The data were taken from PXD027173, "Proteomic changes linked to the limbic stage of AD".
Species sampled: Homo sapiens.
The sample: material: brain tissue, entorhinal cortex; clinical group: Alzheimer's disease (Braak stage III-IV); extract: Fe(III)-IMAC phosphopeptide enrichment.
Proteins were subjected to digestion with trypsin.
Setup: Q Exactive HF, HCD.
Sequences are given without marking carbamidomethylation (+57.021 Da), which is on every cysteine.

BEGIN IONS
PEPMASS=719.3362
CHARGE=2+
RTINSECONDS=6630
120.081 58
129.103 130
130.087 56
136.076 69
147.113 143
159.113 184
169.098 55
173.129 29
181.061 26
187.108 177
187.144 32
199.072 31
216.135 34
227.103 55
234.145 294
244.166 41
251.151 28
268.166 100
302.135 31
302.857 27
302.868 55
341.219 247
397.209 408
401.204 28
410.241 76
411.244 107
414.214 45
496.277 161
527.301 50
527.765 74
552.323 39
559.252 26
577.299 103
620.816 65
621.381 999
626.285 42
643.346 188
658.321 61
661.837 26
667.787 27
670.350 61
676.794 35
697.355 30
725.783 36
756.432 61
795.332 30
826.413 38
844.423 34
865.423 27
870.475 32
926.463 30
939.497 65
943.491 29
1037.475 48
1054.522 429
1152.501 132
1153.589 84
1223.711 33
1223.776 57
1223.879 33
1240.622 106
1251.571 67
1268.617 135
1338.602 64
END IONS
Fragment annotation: 120.081 is Imm-F; 129.103 is y1-H2O; 130.087 is y1-NH3; 136.076 is Imm-Y; 147.113 is y1; 159.113 is a2; 169.098 is b2-H2O; 187.108 is b2; 216.135 is y2-H2O; 234.145 is y2; 268.166 is b3-H2O; 302.135 is internal SVD; 397.209 is y3; 401.204 is b4; 496.277 is y4; 527.765 is y9-H3PO4²⁺; 577.299 is y10-H3PO4²⁺; 620.816 is y11-H3PO4²⁺; 626.285 is y10²⁺; 643.346 is y5; 670.350 is precursor-H3PO4²⁺; 697.355 is b7-H3PO4; 756.432 is y6; 795.332 is b7; 844.423 is b8-H3PO4; 870.475 is y7; 939.497 is y8-H3PO4; 943.491 is b9-H3PO4; 1037.475 is y8; 1054.522 is y9-H3PO4; 1152.501 is y9; 1153.589 is y10-H3PO4; 1240.622 is y11-H3PO4; 1251.571 is y10; 1338.602 is y11
Peptide candidates:
  VSVDS[Phospho]NLFVYSK, probability 0.99
PTMs: phosphorylation on S5 | Elemental formula: C62H97N14O23P | Monoisotopic mass: 1436.6589 Da | Mass error: -0.7 ppm | Species: Homo sapiens | Order taken from the database: none